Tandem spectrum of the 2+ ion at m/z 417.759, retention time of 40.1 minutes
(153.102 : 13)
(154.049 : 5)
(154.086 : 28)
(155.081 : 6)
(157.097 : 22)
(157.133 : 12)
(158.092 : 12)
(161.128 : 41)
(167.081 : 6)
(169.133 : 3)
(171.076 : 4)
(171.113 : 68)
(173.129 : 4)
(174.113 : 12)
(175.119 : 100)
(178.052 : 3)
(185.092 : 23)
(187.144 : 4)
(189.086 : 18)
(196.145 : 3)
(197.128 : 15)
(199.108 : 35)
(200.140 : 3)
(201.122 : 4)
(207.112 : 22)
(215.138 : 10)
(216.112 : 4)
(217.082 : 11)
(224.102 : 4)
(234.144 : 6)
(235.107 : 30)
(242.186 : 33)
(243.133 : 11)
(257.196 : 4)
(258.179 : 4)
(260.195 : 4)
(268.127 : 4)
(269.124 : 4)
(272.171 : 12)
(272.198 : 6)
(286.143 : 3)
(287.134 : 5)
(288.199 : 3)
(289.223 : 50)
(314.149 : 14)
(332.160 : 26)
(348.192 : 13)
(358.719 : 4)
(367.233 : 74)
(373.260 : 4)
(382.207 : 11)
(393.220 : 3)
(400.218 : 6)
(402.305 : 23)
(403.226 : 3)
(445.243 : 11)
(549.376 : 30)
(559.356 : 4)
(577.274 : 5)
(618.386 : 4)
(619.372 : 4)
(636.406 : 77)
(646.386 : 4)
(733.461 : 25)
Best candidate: TPSFLKK[Methyl]
How sure: leaning
Other possibilities: TPSFLK[Methyl]K - doubtful
Measured neutral mass: 833.503 Da
Peaks accounted for (best match):
(153.102 : 13) [unassigned]
(154.049 : 5) [unassigned]
(154.086 : 28) [unassigned]
(155.081 : 6) [unassigned]
(157.097 : 22) [internal PS-CO]
(157.133 : 12) [unassigned]
(158.092 : 12) [unassigned]
(161.128 : 41) [y(1)]
(167.081 : 6) [internal PS-H2O]
(169.133 : 3) [unassigned]
(171.076 : 4) [unassigned]
(171.113 : 68) [a(2)]
(173.129 : 4) [unassigned]
(174.113 : 12) [unassigned]
(175.119 : 100) [unassigned]
(178.052 : 3) [unassigned]
(185.092 : 23) [internal PS]
(187.144 : 4) [unassigned]
(189.086 : 18) [unassigned]
(196.145 : 3) [unassigned]
(197.128 : 15) [unassigned]
(199.108 : 35) [b(2)]
(200.140 : 3) [unassigned]
(201.122 : 4) [unassigned]
(207.112 : 22) [internal SF-CO]
(215.138 : 10) [unassigned]
(216.112 : 4) [unassigned]
(217.082 : 11) [unassigned]
(224.102 : 4) [unassigned]
(234.144 : 6) [unassigned]
(235.107 : 30) [internal SF]
(242.186 : 33) [internal LK]
(243.133 : 11) [unassigned]
(257.196 : 4) [unassigned]
(258.179 : 4) [unassigned]
(260.195 : 4) [unassigned]
(268.127 : 4) [b(3)-H2O]
(269.124 : 4) [unassigned]
(272.171 : 12) [unassigned]
(272.198 : 6) [y(2)-NH3]
(286.143 : 3) [b(3)]
(287.134 : 5) [unassigned]
(288.199 : 3) [unassigned]
(289.223 : 50) [y(2)]
(314.149 : 14) [internal PSF-H2O]
(332.160 : 26) [internal PSF]
(348.192 : 13) [internal SFL]
(358.719 : 4) [y(6)-NH3++]
(367.233 : 74) [y(6)++]
(373.260 : 4) [unassigned]
(382.207 : 11) [unassigned]
(393.220 : 3) [unassigned]
(400.218 : 6) [unassigned]
(402.305 : 23) [y(3)]
(403.226 : 3) [unassigned]
(445.243 : 11) [internal PSFL]
(549.376 : 30) [y(4)]
(559.356 : 4) [unassigned]
(577.274 : 5) [unassigned]
(618.386 : 4) [unassigned]
(619.372 : 4) [unassigned]
(636.406 : 77) [y(5)]
(646.386 : 4) [unassigned]
(733.461 : 25) [y(6)]

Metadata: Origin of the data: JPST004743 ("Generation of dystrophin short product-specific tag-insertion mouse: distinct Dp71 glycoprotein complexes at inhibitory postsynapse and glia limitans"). The origin of the sample is Mus musculus. The protease used was trypsin. The instrument was Q Exactive, and the fragmentation method was HCD.